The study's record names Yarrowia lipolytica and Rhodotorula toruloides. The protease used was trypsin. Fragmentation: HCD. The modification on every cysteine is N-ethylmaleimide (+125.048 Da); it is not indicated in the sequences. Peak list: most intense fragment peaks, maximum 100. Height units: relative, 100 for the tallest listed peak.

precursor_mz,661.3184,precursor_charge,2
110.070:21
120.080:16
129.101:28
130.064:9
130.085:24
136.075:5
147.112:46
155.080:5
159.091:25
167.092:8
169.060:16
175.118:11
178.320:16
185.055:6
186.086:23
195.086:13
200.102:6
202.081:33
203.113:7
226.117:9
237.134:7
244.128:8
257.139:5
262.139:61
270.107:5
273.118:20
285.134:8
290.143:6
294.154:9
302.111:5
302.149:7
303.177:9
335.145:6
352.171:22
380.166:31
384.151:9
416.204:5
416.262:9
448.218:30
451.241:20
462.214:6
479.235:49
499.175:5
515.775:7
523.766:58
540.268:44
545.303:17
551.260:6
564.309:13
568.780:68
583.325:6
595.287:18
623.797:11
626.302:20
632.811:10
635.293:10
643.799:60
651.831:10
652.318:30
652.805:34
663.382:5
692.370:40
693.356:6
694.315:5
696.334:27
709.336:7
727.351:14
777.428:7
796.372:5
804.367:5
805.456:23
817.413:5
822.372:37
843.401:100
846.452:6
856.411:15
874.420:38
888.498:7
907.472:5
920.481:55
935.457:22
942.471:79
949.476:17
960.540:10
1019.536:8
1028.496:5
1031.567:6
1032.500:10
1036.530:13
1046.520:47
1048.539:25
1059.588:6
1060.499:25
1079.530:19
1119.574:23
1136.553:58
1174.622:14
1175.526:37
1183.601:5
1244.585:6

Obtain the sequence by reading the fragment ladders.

With a charge of 2+, the precursor at m/z 661.3184 amounts to 1320.622 Da as a neutral molecule.

Series: y; read from: C-terminus; start: water plus a proton (19.018):
y1 147.112: +128.094 = K
y2 262.139: +115.027 = D
y3 448.218: +186.079 = W
y4 595.287: +147.069 = F
y5 696.334: +101.047 = T
y6 843.401: +147.067 = F
y7 942.471: +99.070 = V
y8 1079.530: +137.059 = H
y9 1136.553: +57.023 = G
How far from the last y ion to MH+? 185.08 = a mass that would fit A + N, or G + Q

Stepping through the b ions from the N-terminus, beginning from a proton (1.007):
b2 186.086: +185.079 = a mass that would fit A + N, or G + Q
b4 380.166: +194.080 = a mass that would fit G + H
b5 479.235: +99.069 = V
b6 626.302: +147.067 = F
b7 727.351: +101.049 = T
b8 874.420: +147.069 = F
b9 1060.499: +186.079 = W
b10 1175.526: +115.027 = D
Whole peptide (MH+, less water) minus the last b ion: 128.09 = K

That gives [gap 185.079]GHVFTFWDK; these steps do not settle the rest.

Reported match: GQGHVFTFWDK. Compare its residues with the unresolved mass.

185.079 Da is GQ, whose residues add up to 185.080.
Peptide mass: 1320.625 Da (calculated).

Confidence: 99%
Explained peaks:
- imm H, 110.070
- imm F, 120.080
- y1-18, 129.101
- y1-17, 130.085
- y1, 147.112
- imm W, 159.091
- int. GH-28, 167.092
- b2-17, 169.060
- b2, 186.086
- int. GH, 195.086
- int. HV, 237.134
- y2-18, 244.128
- y2, 262.139
- int. GHV, 294.154
- int. WD, 302.111
- a4, 352.171
- b4, 380.166
- y3, 448.218
- a5, 451.241
- b5, 479.235
- y8^2, 540.268
- y9^2, 568.780
- y4, 595.287
- y10-18^2, 623.797
- b6, 626.302
- y10^2, 632.811
- p-18^2, 652.318
- p-17^2, 652.805
- y5, 696.334
- b7-18, 709.336
- b7, 727.351
- y6, 843.401
- b8-18, 856.411
- b8, 874.420
- y7, 942.471
- a9, 1032.500
- b9, 1060.499
- y8, 1079.530
- y9, 1136.553
- b10, 1175.526